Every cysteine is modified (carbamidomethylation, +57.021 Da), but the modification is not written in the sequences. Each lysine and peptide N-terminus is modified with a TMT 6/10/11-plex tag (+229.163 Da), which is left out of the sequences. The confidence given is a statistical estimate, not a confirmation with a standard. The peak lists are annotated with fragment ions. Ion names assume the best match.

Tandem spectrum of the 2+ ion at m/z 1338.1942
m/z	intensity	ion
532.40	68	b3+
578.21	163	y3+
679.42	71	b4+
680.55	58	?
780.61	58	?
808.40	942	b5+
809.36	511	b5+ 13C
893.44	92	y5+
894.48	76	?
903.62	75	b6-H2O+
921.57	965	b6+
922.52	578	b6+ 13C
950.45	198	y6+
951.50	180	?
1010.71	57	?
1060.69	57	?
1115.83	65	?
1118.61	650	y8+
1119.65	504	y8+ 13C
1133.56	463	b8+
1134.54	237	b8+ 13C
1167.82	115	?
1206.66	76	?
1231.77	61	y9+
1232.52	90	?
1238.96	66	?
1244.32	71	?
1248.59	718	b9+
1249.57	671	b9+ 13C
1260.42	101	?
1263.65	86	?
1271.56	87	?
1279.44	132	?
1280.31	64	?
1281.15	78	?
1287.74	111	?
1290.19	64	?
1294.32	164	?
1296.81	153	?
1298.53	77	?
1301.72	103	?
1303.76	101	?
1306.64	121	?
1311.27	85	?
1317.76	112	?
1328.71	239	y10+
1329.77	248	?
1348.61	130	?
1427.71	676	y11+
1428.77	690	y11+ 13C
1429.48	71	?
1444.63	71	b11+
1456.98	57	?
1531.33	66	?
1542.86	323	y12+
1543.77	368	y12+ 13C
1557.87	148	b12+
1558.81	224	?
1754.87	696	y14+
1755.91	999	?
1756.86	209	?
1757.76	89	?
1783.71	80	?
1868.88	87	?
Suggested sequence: QSSFEIPDDVPLPAGWEMAK (99%)
Precursor error: +0.8 ppm; Cleavages seen: 12 of 19; From protein: Transcriptional coactivator YAP1 (YAP1, P46937); Organism: Homo sapiens; Order not shown by the fragments: Q1-S3, P7-D8, P13-A14, W16-E17, M18-K20

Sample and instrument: The sample was prepared from Homo sapiens. Sample details: fraction: 5. Proteolysis: trypsin. MS/MS on Orbitrap Fusion Lumos, fragmentation by CID. Fragment masses are of low resolution, good to about 0.5 m/z.